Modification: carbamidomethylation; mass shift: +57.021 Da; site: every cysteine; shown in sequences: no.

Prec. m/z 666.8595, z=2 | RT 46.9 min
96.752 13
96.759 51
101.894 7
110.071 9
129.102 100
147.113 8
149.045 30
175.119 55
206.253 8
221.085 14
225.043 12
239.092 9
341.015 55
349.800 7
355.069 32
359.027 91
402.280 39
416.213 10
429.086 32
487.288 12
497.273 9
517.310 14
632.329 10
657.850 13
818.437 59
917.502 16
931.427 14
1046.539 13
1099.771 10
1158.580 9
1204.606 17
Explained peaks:
175.119 → y1 +R
402.280 → y3 +VK
517.310 → y4 +D
632.329 → y5 +D
818.437 → y7 +SV
917.502 → y8 +V
1046.539 → y9 +E
1204.606 → y11 +GT
416.213 → b4
931.427 → b9
1158.580 → b11 +VK
497.273 → b5-H2O
657.850 → p-H2O^2+
Leading candidate: KGTEVSVDDVKR
Match probability: 0.99
Modified residues: none
Error: -0.0 ppm
Share of listed intensity explained: 36%
Bond coverage: 8 of 11
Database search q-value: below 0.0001

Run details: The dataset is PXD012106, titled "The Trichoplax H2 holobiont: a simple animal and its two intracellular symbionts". Taxon: Trichoplax sp. H2. Sample conditions: material: whole animals. For digestion, trypsin was used. Precursors were fragmented using HCD; instrument: Q Exactive.